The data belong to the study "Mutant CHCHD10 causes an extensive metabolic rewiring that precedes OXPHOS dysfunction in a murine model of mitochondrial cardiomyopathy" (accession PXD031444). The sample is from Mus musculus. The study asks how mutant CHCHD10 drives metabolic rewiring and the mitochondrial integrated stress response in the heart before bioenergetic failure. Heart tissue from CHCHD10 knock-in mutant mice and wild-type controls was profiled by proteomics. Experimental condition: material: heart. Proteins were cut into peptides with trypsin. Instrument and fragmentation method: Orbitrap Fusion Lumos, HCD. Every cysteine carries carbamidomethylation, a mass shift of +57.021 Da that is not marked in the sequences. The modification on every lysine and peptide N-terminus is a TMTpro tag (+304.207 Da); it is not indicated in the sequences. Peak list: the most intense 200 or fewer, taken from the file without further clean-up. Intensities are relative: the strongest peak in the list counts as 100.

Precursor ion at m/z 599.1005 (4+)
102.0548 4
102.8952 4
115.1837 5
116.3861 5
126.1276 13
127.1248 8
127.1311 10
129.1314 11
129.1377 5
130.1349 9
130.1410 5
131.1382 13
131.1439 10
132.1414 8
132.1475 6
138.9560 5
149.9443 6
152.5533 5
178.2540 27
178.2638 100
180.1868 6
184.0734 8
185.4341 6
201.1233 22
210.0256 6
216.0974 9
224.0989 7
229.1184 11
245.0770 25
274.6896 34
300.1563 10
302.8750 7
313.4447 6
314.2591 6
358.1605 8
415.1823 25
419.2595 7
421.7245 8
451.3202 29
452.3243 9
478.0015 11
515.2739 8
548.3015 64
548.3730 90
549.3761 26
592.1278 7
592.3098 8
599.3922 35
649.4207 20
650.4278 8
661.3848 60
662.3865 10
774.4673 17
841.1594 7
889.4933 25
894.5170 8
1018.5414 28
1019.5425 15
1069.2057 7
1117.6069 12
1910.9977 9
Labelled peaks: 102.0548: Imm-E; 126.1276: reporter ion; 127.1248: reporter ion; 127.1311: reporter ion; 129.1314: reporter ion; 129.1377: reporter ion; 130.1349: reporter ion; 130.1410: reporter ion; 131.1382: reporter ion; 131.1439: reporter ion; 132.1414: reporter ion; 132.1475: reporter ion; 201.1233: internal IS; 216.0974: internal SQ; 229.1184: internal LD; 245.0770: internal DE; 274.6896: y2++; 358.1605: internal LDE; 419.2595: b1; 451.3202: y1; 452.3243: y1 iso1; 548.3015: b2; 548.3730: y2; 549.3761: y2 iso1; 649.4207: y3; 650.4278: y3 iso1; 661.3848: b3; 662.3865: b3 iso1; 774.4673: b4; 889.4933: b5; 1018.5414: b6; 1019.5425: b6 iso1; 1117.6069: b7
Rank 1: NEILDEVISLSQVTPK, 99%
Elemental formula: C94[13C]14H183N21[15N]4O34 | Calculated mass: 2392.3710 Da | Precursor mass error: +0.8 ppm | Backbone bonds with an ion: 10 of 15 | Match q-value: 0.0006 | Observed mass: 2392.373 Da | Order not fixed by the main ion series: I8-V13